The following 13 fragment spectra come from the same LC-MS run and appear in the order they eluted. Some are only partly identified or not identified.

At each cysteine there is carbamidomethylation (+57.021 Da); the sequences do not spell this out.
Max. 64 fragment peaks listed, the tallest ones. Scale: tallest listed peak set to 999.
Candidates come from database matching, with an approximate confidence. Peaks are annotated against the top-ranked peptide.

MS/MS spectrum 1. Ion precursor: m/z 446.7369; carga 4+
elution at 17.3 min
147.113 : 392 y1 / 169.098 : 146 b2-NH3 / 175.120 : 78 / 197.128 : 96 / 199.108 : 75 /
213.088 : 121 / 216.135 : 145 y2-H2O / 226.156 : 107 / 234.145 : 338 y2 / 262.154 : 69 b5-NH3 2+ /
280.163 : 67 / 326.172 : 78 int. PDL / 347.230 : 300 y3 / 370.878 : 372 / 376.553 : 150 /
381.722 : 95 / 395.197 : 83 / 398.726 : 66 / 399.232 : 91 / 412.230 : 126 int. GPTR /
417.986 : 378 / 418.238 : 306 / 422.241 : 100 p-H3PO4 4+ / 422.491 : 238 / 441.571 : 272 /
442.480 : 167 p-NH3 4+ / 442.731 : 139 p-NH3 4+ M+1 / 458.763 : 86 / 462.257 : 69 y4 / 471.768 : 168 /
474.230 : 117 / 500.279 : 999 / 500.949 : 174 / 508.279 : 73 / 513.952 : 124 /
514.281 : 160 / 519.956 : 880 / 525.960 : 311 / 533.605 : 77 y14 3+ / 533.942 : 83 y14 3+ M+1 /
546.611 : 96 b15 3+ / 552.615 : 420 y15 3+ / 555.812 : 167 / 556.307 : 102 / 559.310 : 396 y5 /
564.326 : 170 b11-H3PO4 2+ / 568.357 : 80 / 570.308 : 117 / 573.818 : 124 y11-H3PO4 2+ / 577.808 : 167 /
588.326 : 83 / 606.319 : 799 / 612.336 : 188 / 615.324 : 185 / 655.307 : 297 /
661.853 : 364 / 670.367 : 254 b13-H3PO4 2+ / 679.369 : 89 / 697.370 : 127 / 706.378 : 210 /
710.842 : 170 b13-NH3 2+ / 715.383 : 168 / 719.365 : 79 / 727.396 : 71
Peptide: KGPTRPPRPGT(ph)PDLSK - 0.90 / KGPT(ph)RPPRPGTPDLSK - 0.10

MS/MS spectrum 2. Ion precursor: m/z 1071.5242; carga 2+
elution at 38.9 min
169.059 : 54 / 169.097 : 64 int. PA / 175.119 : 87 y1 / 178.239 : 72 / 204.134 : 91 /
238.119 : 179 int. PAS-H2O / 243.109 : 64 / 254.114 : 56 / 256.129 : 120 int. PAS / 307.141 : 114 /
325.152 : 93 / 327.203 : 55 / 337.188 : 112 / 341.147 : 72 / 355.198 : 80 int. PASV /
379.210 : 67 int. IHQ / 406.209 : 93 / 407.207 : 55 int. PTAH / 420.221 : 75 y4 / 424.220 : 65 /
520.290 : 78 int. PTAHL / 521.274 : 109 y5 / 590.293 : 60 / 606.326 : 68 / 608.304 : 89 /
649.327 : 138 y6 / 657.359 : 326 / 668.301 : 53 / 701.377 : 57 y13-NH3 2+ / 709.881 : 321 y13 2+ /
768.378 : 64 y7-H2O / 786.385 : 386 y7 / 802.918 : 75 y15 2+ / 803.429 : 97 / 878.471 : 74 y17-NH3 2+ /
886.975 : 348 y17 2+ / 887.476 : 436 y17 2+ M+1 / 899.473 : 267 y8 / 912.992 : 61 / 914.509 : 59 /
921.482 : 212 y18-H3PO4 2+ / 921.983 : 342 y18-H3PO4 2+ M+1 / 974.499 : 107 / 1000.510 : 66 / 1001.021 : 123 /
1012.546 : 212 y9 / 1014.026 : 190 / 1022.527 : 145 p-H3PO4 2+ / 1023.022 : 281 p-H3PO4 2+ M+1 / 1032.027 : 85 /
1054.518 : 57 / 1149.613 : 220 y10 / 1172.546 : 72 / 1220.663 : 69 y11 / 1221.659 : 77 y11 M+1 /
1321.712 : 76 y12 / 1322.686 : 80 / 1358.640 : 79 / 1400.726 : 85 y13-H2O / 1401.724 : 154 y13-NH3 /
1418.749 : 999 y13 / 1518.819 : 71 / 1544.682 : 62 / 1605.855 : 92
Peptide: TTS(ph)PASVPTAHLIHQTTGSR - 0.90 / T(ph)TSPASVPTAHLIHQTTGSR - 0.05

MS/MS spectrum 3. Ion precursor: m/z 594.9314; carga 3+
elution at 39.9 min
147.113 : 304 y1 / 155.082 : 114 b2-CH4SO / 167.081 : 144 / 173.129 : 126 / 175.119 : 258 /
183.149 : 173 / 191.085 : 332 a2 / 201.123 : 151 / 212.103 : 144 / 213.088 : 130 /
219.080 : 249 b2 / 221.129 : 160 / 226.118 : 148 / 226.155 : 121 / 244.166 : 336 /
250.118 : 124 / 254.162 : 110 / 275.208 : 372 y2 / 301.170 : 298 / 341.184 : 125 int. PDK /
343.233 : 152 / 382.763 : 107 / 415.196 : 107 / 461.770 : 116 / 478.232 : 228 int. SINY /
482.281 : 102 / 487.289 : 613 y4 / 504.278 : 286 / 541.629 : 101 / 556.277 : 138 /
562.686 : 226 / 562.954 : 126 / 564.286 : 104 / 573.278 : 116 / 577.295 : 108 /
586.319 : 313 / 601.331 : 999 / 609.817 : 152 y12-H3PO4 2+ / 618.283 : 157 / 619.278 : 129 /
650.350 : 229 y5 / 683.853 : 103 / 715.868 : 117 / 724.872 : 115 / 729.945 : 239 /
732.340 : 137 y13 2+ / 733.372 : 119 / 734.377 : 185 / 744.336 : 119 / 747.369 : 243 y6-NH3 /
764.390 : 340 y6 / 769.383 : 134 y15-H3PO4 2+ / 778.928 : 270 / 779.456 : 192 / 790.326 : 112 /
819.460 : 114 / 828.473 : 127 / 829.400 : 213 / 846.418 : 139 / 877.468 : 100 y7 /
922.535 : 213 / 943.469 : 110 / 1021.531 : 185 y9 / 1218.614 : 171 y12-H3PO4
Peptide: M(ox)ATFGS(ph)AGSINYPDKK - 0.95

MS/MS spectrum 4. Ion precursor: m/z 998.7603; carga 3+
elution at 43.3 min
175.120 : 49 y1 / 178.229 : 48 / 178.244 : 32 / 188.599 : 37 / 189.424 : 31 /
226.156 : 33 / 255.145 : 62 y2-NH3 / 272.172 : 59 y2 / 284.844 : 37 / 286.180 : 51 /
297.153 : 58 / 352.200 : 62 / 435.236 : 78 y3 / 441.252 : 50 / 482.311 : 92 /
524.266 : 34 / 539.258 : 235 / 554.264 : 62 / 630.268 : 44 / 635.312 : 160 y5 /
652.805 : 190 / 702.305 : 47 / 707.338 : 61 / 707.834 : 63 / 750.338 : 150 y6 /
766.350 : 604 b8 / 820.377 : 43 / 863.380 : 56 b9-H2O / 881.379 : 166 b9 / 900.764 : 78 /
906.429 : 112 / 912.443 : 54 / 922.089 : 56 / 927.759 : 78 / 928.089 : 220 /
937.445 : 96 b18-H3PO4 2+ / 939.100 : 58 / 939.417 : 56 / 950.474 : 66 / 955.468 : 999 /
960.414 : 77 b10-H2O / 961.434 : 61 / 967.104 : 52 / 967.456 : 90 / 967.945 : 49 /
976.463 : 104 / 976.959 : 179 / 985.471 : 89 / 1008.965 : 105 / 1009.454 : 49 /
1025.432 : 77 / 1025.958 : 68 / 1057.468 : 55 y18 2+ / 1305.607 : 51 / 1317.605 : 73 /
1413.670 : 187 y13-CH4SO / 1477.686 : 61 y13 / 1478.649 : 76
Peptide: DPGGRGEPDPERSS(ph)PPM(ox)LSADDAEYPR - 0.65 / DPGGRGEPDPERS(ph)SPPM(ox)LSADDAEYPR - 0.15 / DPGGRGEPDPERSSPPM(ox)LS(ph)ADDAEYPR - 0.10

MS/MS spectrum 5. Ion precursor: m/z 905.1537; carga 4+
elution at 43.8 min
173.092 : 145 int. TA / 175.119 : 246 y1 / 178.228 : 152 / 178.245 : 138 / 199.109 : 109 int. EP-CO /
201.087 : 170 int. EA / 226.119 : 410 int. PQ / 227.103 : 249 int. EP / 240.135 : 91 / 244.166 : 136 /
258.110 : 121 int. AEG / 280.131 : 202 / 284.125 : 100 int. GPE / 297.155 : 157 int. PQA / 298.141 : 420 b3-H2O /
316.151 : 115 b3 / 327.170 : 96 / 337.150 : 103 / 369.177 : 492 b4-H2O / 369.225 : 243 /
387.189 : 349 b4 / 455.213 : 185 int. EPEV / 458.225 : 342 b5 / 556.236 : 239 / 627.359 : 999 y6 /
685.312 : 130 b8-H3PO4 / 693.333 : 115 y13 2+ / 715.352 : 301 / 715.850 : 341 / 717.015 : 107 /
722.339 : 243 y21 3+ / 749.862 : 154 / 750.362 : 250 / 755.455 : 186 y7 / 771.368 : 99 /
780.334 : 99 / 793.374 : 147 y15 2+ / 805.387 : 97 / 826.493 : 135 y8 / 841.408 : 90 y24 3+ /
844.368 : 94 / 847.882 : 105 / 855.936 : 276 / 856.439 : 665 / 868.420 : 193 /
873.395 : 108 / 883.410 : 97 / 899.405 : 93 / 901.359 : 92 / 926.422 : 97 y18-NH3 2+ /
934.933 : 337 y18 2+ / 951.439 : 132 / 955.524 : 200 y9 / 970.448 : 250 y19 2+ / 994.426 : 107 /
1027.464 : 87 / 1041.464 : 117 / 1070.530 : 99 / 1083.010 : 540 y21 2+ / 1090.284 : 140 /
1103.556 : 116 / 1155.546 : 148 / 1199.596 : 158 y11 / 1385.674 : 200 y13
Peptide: (ac)-ATTAASS(ph)ASEPEVEPQAGPEAEGEEDEAKPAGVQR - 0.45 / (ac)-ATTAASSAS(ph)EPEVEPQAGPEAEGEEDEAKPAGVQR - 0.25 / (ac)-ATTAAS(ph)SASEPEVEPQAGPEAEGEEDEAKPAGVQR - 0.15

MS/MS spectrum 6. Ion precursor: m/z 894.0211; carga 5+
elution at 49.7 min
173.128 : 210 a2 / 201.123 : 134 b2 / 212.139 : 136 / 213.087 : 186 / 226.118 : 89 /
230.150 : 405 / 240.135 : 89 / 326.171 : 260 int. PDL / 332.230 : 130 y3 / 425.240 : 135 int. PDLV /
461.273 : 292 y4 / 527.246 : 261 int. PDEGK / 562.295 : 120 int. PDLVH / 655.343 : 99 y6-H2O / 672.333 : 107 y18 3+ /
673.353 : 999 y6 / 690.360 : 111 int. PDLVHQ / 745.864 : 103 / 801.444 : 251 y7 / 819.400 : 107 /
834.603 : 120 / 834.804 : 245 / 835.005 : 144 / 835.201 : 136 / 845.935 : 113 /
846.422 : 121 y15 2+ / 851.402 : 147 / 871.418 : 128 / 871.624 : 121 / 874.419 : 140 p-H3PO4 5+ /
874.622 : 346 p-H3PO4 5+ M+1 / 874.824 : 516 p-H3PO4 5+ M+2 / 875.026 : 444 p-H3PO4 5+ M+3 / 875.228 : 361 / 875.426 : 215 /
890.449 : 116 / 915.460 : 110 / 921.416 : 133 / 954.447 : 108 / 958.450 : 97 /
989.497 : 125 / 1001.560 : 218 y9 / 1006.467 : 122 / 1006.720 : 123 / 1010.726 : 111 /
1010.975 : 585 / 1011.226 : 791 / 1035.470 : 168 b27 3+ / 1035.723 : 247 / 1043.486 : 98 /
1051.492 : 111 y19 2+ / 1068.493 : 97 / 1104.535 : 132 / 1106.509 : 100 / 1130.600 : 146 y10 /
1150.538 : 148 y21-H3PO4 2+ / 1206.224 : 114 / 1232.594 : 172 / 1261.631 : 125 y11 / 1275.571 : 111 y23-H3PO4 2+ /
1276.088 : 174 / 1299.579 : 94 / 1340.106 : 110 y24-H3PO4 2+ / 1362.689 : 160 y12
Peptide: VTKPDLVHQEAVDKEESYES(ph)SGEHESLTMESLKPDEGKK - 0.50 / VTKPDLVHQEAVDKEESYESS(ph)GEHESLTMESLKPDEGKK - 0.20 / VTKPDLVHQEAVDKEES(ph)YESSGEHESLTMESLKPDEGKK - 0.10 / VTKPDLVHQEAVDKEESYESSGEHES(ph)LTMESLKPDEGKK - 0.05

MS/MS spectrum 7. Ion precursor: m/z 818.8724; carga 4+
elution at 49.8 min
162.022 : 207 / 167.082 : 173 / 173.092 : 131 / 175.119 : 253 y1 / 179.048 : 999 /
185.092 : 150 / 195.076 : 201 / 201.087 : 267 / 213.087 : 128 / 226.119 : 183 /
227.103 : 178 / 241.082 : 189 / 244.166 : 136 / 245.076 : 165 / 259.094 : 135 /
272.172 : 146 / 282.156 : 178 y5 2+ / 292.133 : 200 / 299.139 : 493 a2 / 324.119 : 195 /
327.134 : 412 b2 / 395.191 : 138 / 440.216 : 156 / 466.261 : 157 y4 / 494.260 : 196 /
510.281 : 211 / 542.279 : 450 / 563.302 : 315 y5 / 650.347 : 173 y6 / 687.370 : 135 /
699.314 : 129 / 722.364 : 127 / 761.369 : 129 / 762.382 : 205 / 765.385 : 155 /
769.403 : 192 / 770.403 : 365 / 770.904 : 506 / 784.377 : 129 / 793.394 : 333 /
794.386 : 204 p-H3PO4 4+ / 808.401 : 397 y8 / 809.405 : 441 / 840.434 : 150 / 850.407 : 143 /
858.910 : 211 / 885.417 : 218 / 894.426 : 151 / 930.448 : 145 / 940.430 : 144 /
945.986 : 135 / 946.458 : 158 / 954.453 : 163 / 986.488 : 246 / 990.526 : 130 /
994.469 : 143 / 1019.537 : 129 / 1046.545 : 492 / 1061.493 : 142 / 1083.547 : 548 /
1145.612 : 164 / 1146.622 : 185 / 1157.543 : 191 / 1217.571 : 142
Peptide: YYVNTTTNETTWERPSSS(ph)PGISASPGPHR - 0.15 / YYVNT(ph)TTNETTWERPSSSPGISASPGPHR - 0.10 / YYVNTTTNETTWERPSS(ph)SPGISASPGPHR - 0.10 / YYVNTT(ph)TNETTWERPSSSPGISASPGPHR - 0.05

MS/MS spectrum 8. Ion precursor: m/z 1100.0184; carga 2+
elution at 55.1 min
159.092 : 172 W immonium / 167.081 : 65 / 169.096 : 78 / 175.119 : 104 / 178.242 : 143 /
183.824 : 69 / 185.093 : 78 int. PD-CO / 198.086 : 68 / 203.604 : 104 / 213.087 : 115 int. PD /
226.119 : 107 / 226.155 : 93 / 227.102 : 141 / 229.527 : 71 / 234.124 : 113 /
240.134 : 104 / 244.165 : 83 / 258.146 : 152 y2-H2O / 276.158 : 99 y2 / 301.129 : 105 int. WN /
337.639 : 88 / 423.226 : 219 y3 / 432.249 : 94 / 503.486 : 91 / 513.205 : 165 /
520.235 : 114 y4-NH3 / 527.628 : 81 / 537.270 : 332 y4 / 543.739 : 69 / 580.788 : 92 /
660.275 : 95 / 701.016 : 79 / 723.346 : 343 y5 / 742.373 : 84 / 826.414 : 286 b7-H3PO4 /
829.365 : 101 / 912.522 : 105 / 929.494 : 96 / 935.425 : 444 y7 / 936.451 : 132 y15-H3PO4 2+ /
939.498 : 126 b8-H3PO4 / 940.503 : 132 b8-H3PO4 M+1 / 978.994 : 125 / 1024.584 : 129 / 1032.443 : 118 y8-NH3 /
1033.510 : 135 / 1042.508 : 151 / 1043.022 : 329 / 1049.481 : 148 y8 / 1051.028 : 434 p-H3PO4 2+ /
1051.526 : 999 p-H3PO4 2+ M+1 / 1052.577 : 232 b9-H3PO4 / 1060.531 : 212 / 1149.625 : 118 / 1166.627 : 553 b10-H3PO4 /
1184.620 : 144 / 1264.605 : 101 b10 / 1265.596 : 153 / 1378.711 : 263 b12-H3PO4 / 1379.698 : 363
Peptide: TKENRQS(ph)IINPDWNFEK - 0.85 / T(ph)KENRQSIINPDWNFEK - 0.15

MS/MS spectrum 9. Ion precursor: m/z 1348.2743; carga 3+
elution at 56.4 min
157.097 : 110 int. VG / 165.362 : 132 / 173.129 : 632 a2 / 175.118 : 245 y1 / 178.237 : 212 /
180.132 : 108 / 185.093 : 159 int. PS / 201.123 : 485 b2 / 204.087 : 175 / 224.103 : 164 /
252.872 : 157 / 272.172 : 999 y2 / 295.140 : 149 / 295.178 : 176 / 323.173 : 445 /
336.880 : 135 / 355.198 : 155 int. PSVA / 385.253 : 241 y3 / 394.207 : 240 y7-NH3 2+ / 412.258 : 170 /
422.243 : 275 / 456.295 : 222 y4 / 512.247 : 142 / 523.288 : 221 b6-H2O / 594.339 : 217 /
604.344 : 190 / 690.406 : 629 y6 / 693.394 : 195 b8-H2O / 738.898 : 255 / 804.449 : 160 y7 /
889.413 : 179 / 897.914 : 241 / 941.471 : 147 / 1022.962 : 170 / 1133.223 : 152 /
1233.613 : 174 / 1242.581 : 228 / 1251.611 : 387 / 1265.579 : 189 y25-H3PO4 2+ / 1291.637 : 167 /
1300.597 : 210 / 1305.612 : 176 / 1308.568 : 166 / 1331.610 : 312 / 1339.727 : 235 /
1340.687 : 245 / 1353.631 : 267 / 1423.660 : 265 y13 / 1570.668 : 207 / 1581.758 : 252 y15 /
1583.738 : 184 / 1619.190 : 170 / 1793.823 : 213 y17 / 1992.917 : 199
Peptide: TVVGPSVAPGNTAPS(ph)PSSPTS(ph)PTPDGTASSEMNNPHAIPR - 0.15 / TVVGPS(ph)VAPGNTAPSPSSPTS(ph)PTPDGTASSEMNNPHAIPR - 0.10 / TVVGPSVAPGNTAPS(ph)PSS(ph)PTSPTPDGTASSEMNNPHAIPR - 0.10 / TVVGPS(ph)VAPGNTAPSPSS(ph)PTSPTPDGTASSEMNNPHAIPR - 0.10

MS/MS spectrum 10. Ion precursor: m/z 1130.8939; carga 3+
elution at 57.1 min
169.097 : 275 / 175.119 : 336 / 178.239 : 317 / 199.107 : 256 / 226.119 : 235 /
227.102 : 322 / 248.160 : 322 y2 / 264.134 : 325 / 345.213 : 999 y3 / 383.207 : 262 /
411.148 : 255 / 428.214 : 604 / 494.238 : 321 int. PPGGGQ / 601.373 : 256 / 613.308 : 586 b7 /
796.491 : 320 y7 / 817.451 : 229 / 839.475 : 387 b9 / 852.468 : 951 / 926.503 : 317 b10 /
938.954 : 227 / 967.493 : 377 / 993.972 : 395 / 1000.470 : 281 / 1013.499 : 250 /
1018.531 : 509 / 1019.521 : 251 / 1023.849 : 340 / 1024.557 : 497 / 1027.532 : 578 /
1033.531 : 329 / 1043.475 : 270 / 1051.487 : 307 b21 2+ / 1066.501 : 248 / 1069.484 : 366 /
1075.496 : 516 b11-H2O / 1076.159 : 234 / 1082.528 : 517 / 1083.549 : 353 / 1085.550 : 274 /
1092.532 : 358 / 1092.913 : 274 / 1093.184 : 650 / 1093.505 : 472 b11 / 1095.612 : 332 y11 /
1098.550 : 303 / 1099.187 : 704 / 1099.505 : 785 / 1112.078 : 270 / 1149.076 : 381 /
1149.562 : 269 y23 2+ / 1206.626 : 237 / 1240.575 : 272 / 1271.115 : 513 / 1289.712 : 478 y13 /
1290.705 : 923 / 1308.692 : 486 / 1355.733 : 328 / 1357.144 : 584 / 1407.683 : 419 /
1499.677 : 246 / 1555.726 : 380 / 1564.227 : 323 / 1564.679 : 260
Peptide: RGAAAADLLSS(ph)SPESQHGGTQPPGGGQPLLQPTK - 0.50 / RGAAAADLLSSS(ph)PESQHGGTQPPGGGQPLLQPTK - 0.30 / RGAAAADLLSSSPES(ph)QHGGTQPPGGGQPLLQPTK - 0.05

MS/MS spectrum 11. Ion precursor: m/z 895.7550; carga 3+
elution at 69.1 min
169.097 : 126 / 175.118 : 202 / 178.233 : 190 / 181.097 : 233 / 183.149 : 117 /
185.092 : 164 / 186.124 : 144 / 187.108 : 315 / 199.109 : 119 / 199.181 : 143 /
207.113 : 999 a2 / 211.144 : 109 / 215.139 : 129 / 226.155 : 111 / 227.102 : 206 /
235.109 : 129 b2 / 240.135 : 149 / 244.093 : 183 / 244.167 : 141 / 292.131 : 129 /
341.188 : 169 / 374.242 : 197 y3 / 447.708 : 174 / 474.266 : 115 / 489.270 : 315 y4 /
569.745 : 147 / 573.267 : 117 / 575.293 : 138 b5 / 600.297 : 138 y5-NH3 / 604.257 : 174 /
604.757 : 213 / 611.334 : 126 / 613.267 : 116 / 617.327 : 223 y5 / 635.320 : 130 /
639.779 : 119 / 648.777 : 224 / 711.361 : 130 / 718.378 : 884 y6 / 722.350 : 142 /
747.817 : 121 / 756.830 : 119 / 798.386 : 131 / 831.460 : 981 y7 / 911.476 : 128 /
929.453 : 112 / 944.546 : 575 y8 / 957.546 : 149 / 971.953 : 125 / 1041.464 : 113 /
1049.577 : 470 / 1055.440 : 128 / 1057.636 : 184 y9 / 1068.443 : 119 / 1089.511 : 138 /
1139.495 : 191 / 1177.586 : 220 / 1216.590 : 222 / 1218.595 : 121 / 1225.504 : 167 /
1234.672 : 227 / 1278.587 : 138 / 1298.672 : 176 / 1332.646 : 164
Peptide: SFPSRS(ph)PSQGDEDSALILTQDNLK - 0.60 / SFPSRSPS(ph)QGDEDSALILTQDNLK - 0.15 / SFPSRSPSQGDEDS(ph)ALILTQDNLK - 0.10

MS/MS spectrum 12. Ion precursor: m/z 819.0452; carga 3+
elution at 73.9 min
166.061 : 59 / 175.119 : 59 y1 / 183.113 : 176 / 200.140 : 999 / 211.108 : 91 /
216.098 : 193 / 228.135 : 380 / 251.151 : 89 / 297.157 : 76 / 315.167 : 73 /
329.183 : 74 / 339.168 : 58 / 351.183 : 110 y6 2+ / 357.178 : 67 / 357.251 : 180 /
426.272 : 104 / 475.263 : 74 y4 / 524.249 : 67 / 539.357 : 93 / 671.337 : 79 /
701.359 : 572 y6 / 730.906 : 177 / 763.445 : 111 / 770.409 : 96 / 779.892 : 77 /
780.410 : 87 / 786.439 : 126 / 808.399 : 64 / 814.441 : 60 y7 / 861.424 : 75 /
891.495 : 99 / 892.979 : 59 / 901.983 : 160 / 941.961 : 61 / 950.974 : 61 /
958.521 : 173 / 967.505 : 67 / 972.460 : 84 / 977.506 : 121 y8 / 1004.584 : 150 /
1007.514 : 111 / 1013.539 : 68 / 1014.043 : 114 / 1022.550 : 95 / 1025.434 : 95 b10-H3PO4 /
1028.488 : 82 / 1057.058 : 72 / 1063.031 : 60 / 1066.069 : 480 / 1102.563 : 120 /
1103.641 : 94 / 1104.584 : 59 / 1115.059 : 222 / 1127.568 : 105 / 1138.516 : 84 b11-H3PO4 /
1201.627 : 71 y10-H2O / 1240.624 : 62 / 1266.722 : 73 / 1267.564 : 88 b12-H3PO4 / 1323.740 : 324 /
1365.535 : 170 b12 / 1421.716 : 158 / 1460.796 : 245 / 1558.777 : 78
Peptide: (pyro)-QNS(ph)ATERADSIEIYIPEAQTR - 0.50 / (pyro)-QNSAT(ph)ERADSIEIYIPEAQTR - 0.20 / (pyro)-QNSATERADS(ph)IEIYIPEAQTR - 0.15

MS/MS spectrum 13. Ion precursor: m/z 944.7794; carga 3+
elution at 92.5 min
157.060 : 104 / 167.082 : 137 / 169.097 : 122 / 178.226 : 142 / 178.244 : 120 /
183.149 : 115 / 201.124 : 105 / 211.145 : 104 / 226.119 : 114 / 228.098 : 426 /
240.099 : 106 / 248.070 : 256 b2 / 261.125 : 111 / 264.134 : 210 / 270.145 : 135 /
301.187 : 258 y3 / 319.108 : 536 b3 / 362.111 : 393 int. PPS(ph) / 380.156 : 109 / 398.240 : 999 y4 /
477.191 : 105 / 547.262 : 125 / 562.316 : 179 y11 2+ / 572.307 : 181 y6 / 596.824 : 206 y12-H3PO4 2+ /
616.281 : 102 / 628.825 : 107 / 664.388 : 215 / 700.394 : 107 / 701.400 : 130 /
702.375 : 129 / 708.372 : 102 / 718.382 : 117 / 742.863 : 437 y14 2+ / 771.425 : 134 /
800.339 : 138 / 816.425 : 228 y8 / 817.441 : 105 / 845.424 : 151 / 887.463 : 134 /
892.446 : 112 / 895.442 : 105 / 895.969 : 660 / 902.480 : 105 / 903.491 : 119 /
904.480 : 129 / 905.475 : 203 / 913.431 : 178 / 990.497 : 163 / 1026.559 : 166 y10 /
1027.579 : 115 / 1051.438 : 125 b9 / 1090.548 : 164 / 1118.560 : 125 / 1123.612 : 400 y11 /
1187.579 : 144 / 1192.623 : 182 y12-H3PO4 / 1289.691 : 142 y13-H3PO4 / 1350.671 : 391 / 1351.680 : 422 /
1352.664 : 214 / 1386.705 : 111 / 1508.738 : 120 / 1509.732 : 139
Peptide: SCAWPTSNFSPLPPS(ph)PPIMISSPPGK - 0.90

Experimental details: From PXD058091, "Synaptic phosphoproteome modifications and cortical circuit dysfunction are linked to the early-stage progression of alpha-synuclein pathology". The biological source of the sample is Mus musculus. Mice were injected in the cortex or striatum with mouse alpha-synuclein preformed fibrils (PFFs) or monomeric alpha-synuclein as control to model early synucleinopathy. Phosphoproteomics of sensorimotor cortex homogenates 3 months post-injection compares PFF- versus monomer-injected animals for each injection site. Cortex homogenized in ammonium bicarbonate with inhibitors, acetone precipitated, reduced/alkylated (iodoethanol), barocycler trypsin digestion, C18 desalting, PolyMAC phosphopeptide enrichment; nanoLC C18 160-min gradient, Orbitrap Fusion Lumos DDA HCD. The sample: strain: C57; material: sensorimotor cortex homogenate; treatment: monomeric alpha-synuclein (control); time: 3 months post-injection; extract: phosphopeptide enrichment (PolyMAC). The proteins were cleaved with trypsin. MS/MS on Orbitrap Fusion Lumos, fragmentation by HCD.